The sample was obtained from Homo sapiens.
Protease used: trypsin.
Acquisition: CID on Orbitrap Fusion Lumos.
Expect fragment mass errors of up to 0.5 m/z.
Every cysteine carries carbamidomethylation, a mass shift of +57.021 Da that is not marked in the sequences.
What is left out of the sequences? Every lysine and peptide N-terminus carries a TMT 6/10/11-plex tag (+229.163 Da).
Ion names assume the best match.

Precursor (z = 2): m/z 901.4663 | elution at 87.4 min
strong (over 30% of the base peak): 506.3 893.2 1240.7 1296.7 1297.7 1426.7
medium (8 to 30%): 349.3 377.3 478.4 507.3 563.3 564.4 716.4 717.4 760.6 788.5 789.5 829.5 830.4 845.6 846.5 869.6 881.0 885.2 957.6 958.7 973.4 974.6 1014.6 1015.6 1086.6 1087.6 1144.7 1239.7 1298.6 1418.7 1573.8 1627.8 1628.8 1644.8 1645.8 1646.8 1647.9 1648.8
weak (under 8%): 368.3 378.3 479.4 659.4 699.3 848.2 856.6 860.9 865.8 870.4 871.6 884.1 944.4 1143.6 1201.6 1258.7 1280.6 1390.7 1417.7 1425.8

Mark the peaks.
y6 (659.4); y7 +G (716.4); y8 +L (829.5); y9 +Q (957.6); y10 +G (1014.6); y12 +PQ (1239.7); y13 +G (1296.7); y14 +E (1425.8); b1 +F (377.3); b2 +E (506.3); b3 +G (563.3); b5 +PQ (788.5); b6 +G (845.6); b7 +Q (973.4); b8 +L (1086.6); b9 +G (1143.6); b12 +GGC (1417.7); b14 +PL (1627.8); y3-NH3 (368.3); y7-NH3 (699.3); b11-NH3 (1240.7); a1 (349.3); a2 (478.4); b2 M+1 (507.3); y7 M+1 (717.4)

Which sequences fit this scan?
FEGPQGQLGGGCPLR (99%)

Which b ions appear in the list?
b1, b2, b3, b5, b6, b7, b8, b9, b12 and b14.